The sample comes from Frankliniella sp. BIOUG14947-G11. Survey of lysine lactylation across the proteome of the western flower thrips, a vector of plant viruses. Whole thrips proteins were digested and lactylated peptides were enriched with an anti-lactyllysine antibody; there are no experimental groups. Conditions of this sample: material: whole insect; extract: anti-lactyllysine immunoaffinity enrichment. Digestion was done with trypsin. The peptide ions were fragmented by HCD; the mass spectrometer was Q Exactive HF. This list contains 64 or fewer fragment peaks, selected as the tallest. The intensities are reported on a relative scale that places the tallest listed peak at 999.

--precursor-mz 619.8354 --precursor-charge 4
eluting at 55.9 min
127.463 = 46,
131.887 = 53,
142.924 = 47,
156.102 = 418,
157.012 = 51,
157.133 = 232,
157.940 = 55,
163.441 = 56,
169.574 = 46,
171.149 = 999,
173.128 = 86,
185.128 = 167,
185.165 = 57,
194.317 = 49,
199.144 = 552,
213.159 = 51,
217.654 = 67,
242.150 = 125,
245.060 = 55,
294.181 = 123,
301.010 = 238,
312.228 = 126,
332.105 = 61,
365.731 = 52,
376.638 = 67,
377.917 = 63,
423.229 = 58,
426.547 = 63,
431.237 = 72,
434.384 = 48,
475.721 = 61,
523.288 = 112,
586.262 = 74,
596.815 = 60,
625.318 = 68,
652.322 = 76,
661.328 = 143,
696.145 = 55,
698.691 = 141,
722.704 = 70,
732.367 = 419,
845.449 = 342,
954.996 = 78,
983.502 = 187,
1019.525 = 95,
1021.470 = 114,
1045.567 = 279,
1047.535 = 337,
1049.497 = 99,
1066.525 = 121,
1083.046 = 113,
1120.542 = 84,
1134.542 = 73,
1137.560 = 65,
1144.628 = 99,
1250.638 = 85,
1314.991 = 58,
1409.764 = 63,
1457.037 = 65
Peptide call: VVLAGAGGVDHNELVK(lac)LAETHFK
Posterior probability: 0.90
Calculated mass: 2475.3122 Da | Error: +0.1 ppm | Intensity explained: 62% | Bonds covered: 12 of 22 | Neutral mass: 2475.312 Da | Residues the ladder does not order: G5-A6, G8-L14, E19-T20, F22-K23
Explained peaks: 157.13 internal LA-CO | 171.15 a2 | 185.13 internal LA | 185.17 internal VL-CO | 199.14 b2 | 213.16 internal VL | 242.15 internal LAG | 294.18 y2 | 312.23 b3 | 423.23 y7(2+) | 431.24 y3 | 523.29 y8(2+) | 661.33 y5 | 698.69 y19(3+) | 732.37 y6 | 845.45 y7 | 955.00 y16(2+) | 983.50 y17(2+) | 1045.57 y8 | 1047.54 y19(2+) | 1083.05 y20(2+) | 1144.63 y9